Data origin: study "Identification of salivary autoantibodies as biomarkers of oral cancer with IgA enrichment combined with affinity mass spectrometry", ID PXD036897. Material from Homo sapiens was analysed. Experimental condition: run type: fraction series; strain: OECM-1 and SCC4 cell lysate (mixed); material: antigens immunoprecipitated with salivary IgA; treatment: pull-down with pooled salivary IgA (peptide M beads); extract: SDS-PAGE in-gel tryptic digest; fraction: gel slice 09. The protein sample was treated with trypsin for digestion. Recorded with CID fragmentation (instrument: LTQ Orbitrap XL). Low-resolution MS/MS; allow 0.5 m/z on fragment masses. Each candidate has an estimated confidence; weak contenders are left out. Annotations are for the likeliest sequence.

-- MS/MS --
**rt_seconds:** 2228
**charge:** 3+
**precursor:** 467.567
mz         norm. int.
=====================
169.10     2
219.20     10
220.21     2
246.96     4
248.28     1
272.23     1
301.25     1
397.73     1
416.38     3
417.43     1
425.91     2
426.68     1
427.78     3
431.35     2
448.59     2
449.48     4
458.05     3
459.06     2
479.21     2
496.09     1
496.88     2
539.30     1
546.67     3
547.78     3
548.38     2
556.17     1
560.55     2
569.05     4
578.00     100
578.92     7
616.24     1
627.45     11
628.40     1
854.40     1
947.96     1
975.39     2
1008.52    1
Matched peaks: 427.78 (y7²⁺), 578.00 (y9²⁺ +YH), 627.45 (y10²⁺ +V), 246.96 (b2 +FV), 219.20 (a2 or y5³⁺)
Hits:
1. FVYHLSDLC[+47.9847]KK: strong, 85%
2. another sequence or form: very weak, 15%
Calculated monoisotopic mass: 1399.6806 Da
Share of listed intensity explained: 67%
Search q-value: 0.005
Neutral mass: 1399.679 Da
Residues the ladder does not order: Y3-H4, L5-K11